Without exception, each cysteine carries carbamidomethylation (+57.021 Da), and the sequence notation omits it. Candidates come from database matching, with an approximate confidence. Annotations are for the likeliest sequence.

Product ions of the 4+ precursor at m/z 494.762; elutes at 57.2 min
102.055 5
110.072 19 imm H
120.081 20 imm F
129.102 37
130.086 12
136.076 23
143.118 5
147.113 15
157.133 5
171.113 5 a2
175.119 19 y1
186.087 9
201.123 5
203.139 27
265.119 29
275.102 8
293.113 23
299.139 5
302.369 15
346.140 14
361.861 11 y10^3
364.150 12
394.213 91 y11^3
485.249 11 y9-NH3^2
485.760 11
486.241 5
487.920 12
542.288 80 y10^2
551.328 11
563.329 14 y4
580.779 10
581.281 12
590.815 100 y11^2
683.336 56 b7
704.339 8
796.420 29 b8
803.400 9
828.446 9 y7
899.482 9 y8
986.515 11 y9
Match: TPKDSPGIPPSAGAHQLFR (probable, 90%)
Calculated monoisotopic mass: 1975.0276 Da
Bonds covered: 8 of 18
Source protein: Ribosomal protein S6 kinase alpha-1 (RPS6KA1, Q15418)
Residues whose order the peaks leave open: T1-G7, G13-H15, Q16-F18

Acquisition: The sample was sourced from Homo sapiens. Sample details: material: cultured breast cancer cells; fraction: 01. The protease used was trypsin. The experiment used HCD for fragmentation.